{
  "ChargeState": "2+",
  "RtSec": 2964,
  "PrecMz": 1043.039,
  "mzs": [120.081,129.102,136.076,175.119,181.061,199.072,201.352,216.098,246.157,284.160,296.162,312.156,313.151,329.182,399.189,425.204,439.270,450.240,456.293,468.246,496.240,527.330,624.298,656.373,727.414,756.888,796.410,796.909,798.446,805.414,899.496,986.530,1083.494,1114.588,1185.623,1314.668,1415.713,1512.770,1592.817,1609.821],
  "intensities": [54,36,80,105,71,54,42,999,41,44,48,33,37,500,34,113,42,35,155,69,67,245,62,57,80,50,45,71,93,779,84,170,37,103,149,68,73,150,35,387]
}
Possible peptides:
  SQLFPPTEAQSTAAEAPLAR 99%
PTMs: none
Monoisotopic mass: 2084.0538 Da
Intensity explained: 91%
From protein: Codanin-1 (CDAN1, Q8IWY9)
Precursor neutral mass: 2084.063 Da
Residues the ladder does not order: S1-Q2, P17-L18
Peak labels:
b(2): 216.10
y(16) 2+: 805.41
b(3): 329.18
y(16): 1609.82
y(5): 527.33
y(10): 986.53
y(4): 456.29
y(15): 1512.77
y(12): 1185.62
int. PPTE: 425.20
y(1): 175.12
y(11): 1114.59
y(8): 798.45
y(9): 899.50
y(7): 727.41
y(14): 1415.71
y(16)-H2O 2+ isotope: 796.91
y(13): 1314.67
int. PPTEA: 496.24
int. PPTEAQ: 624.30
y(6): 656.37
F immonium: 120.08
b(2)-NH3: 199.07
y(15) 2+: 756.89
int. PPT: 296.16
y(16)-H2O 2+: 796.41
y(4)-NH3: 439.27
y(2): 246.16
int. PTEA: 399.19
b(3)-NH3: 312.16

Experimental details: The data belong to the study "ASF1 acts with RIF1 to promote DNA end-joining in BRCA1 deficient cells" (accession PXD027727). Source species: Homo sapiens. The sample: strain: HEK293T; material: cells; genotype: overexpression of SFB-tagged ASF1A; treatment: bait: SFB-ASF1A; extract: tandem affinity purification. The protease here was trypsin. Recorded with HCD fragmentation (instrument: Q Exactive HF).